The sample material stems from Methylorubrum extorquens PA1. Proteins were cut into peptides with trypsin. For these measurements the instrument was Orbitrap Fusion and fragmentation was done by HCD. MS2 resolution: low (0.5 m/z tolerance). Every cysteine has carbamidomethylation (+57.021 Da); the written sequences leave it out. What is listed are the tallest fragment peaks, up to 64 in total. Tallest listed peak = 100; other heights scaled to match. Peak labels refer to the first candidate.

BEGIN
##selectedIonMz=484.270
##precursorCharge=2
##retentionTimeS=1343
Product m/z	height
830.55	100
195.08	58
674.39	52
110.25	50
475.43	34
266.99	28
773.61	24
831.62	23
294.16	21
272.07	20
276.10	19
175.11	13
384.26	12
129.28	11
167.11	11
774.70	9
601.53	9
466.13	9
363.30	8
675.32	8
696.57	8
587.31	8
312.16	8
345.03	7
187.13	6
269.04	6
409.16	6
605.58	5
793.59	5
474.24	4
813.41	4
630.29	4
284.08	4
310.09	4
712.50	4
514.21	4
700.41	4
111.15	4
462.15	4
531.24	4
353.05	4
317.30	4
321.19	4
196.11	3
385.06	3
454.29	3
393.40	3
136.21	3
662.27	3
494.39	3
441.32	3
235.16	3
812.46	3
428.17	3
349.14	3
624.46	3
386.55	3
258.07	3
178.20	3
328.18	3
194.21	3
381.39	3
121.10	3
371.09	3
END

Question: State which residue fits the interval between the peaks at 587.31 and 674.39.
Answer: Gap of 87.08 observed, consistent with residue mass 87.03 for serine (S).

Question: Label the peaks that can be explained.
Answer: y1 175.11 | y4 474.24 | y5 587.31 | y6 674.39 | y7 773.61 | y8 830.55 | b2 195.08 | b3 294.16 | b5 494.39 | y3-NH3 328.18 | y8-H2O 812.46 | y8-NH3 813.41 | b3-H2O 276.10 | b4-H2O 363.30 | a2 167.11 | parent-H2O(2+) 475.43 | y6+i 675.32 | y7+i 774.70 | y8+i 831.62

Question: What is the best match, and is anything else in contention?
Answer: HGVSLEAVR, firm